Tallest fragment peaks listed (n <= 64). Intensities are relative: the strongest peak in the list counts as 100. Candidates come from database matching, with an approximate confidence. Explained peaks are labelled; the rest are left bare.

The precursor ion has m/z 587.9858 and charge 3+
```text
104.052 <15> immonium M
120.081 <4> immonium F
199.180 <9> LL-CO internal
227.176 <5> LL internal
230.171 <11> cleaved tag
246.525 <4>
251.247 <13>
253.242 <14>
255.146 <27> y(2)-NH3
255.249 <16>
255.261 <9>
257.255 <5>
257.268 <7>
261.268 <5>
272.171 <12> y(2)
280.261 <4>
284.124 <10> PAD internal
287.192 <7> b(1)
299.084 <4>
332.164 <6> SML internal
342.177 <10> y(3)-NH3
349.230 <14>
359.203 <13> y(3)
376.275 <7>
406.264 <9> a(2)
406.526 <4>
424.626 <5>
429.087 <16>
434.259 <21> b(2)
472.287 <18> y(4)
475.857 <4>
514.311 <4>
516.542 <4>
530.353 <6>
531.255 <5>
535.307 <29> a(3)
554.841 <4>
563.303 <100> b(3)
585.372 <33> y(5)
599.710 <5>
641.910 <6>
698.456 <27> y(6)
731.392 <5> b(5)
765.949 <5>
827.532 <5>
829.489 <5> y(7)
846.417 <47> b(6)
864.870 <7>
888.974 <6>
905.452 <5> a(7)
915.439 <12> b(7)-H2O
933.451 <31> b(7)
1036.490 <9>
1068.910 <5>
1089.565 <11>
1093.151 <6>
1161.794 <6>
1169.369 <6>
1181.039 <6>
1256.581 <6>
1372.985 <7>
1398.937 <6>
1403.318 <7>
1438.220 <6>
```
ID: [+229.1629]-GFEPADSMLLLSPR, firm
Error: +1.2 ppm
Matched intensity: 64%
Bond coverage: 11 of 13
Precursor neutral mass: 1760.936 Da
Residues whose order the peaks leave open: P4-A5, P13-R14

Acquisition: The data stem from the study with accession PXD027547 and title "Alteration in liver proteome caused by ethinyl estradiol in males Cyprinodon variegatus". Species sampled: Cyprinodon variegatus. Recorded for this sample: run type: fraction series; material: liver; sex: male; TMT mix: 5 ethinyl estradiol 100 ng/L pools and 5 solvent control (DMSO) pools; time: 7 days exposure. Protein digestion was performed with trypsin. The mass spectrometer used for acquisition was LTQ Orbitrap Elite.